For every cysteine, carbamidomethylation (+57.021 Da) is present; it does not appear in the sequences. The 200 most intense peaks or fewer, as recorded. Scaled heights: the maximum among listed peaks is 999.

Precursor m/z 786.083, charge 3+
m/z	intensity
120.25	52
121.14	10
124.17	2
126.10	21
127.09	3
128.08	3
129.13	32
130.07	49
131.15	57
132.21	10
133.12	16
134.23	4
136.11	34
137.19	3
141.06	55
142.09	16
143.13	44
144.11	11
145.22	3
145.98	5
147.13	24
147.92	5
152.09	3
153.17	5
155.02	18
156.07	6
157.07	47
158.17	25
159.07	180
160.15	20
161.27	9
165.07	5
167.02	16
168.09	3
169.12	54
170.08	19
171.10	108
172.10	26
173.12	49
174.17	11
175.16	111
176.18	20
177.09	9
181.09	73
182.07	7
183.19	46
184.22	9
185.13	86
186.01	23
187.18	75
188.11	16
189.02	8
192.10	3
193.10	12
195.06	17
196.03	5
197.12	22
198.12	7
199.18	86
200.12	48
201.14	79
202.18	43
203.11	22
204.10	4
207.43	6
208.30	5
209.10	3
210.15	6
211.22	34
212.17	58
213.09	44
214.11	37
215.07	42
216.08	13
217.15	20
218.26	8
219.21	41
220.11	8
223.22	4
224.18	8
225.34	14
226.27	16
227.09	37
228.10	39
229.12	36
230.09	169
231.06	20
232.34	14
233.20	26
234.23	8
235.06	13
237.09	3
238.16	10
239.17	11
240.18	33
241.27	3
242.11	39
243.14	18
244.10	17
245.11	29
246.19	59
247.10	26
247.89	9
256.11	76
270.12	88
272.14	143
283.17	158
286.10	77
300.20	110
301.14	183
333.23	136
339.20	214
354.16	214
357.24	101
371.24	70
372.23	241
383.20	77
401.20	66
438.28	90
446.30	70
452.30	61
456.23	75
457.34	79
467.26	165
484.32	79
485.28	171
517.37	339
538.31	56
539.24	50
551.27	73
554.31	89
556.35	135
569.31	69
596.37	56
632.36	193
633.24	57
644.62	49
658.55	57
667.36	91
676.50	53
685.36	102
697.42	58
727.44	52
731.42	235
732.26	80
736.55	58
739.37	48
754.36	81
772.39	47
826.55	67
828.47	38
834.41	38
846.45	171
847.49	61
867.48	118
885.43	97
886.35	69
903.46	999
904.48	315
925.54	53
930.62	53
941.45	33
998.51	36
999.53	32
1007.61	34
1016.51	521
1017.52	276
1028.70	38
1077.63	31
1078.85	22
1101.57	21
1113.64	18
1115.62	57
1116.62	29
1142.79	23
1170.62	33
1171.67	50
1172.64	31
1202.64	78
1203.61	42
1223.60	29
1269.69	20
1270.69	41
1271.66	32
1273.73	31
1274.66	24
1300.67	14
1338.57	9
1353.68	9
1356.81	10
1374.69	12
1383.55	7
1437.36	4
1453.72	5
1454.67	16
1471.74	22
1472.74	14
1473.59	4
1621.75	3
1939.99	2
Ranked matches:
1. SAAAALAESLPTASVLGDVDALSAR: almost certain
Elemental formula: C100H170N28O37
Share of listed intensity explained: 57%
Bond coverage: 22 of 24
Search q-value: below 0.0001
Source protein: Uncharacterized protein MSMEG_2731/MSMEI_2664 (MSMEG_2731, A0QVX6)
Position in protein: 124-148
Fragment matches: {"131.15": "a2", "141.06": "b2-H2O", "157.07": "y1-H2O", "159.07": "b2", "175.16": "y1", "212.17": "b3-H2O", "230.09": "b3", "246.19": "y2", "283.17": "b4-H2O", "301.14": "b4", "333.23": "y3", "354.16": "b5-H2O", "372.23": "b5", "446.30": "y4", "467.26": "b6-H2O", "485.28": "b6", "517.37": "y5", "538.31": "b7-H2O", "556.35": "b7", "632.36": "y6", "633.24": "y6 M+1", "667.36": "b8-H2O", "685.36": "b8", "731.42": "y7", "732.26": "y7 M+1", "736.55": "y15++", "754.36": "b9-H2O", "772.39": "b9", "828.47": "y8-H2O", "846.45": "y8", "847.49": "y8 M+1", "867.48": "b10-H2O", "885.43": "b10 or y9-H2O", "903.46": "y9", "904.48": "y9 M+1", "998.51": "y10-H2O", "1016.51": "y10", "1017.52": "y10 M+1", "1028.70": "y21++", "1115.62": "y11", "1116.62": "y11 M+1", "1202.64": "y12", "1203.61": "y12 M+1", "1223.60": "b14-H2O", "1273.73": "y13", "1274.66": "y13 M+1", "1471.74": "y15", "1472.74": "y15 M+1"}

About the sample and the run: Sample species: Mycolicibacterium smegmatis. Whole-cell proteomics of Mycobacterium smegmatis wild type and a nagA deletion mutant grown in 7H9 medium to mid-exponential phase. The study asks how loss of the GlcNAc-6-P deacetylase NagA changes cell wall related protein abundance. Conditions of this sample: material: whole cells; medium: Middlebrook 7H9; time: mid-exponential phase (OD600 0.8); genotype: nagA deletion mutant. Digestion protease: trypsin. Instrument used: Orbitrap Fusion. Low-resolution MS/MS; allow 0.5 m/z on fragment masses.